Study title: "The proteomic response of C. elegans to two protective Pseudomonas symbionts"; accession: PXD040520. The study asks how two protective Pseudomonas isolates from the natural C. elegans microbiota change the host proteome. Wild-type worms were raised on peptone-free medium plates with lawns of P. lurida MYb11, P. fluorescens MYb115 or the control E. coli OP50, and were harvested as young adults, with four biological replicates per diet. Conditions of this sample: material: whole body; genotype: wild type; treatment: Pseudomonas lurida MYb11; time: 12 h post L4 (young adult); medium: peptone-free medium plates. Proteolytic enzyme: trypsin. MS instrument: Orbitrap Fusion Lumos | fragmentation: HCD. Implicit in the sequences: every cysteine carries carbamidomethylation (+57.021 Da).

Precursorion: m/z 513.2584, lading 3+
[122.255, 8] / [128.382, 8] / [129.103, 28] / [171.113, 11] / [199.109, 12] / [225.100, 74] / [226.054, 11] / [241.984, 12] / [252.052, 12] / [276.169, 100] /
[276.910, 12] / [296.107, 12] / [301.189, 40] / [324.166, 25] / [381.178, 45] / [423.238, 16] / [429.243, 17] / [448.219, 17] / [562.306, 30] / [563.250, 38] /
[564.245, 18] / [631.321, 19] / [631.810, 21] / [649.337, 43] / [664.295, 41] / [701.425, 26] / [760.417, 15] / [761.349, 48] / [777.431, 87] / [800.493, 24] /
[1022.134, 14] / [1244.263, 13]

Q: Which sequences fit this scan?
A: RELYSKPTN[Deamidated]GDTR (confident, 99%)

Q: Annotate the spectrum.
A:
m/z 171.113: int PT-CO
m/z 199.109: int PT
m/z 276.169: y(2)
m/z 381.178: y(7)++
m/z 448.219: y(4)
m/z 562.306: b(4)
m/z 563.250: y(5)
m/z 631.321: b(5)-H2O
m/z 631.810: b(11)++
m/z 649.337: b(5)
m/z 664.295: y(6)
m/z 761.349: y(7)
m/z 777.431: b(6)

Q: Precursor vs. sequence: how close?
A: Expected m/z 513.2584; deviation +0.1 ppm.

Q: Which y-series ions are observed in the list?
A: y2, y4, y5, y6 and y7.

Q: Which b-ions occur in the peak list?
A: b4, b5, b6 and b11.

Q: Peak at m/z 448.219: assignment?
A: You are looking at y(4) at m/z 448.219, which corresponds to the last 4 residues (GDTR), charge 1+.